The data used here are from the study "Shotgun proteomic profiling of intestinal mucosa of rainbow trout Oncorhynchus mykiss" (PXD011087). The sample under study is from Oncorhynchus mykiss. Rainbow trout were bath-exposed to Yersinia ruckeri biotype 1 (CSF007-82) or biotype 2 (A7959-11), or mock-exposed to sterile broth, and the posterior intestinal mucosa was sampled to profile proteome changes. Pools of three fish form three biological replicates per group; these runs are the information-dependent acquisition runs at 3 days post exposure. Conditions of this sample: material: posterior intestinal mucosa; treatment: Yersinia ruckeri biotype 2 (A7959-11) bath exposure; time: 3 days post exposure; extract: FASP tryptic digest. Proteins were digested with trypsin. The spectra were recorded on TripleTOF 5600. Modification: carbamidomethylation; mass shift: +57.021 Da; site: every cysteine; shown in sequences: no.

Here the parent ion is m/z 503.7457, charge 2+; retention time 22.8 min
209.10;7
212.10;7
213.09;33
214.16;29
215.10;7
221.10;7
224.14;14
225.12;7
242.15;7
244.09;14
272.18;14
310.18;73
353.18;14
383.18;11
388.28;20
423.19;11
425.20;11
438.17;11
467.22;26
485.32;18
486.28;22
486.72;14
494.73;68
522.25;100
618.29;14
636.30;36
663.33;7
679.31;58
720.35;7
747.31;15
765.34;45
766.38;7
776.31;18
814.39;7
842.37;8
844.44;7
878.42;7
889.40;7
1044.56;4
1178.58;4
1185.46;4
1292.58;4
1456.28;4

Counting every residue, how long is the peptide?
8 amino acid residues.

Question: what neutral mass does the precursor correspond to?
Evaluating 2 × (m/z − 1.00728) gives 1005.477 Da.

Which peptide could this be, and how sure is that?
1. QIENPDYK: very high, 99%

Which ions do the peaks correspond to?
310.18 = y2; 425.20 = y3; 522.25 = y4; 636.30 = y5; 765.34 = y6; 383.18 = y6 2+; 878.42 = y7; 242.15 = b2; 618.29 = y5-H2O; 224.14 = b2-H2O; 353.18 = b3-H2O; 467.22 = b4-H2O; 679.31 = b6-H2O; 842.37 = b7-H2O; 214.16 = a2; 494.73 = p-H2O 2+; 213.09 = int. PD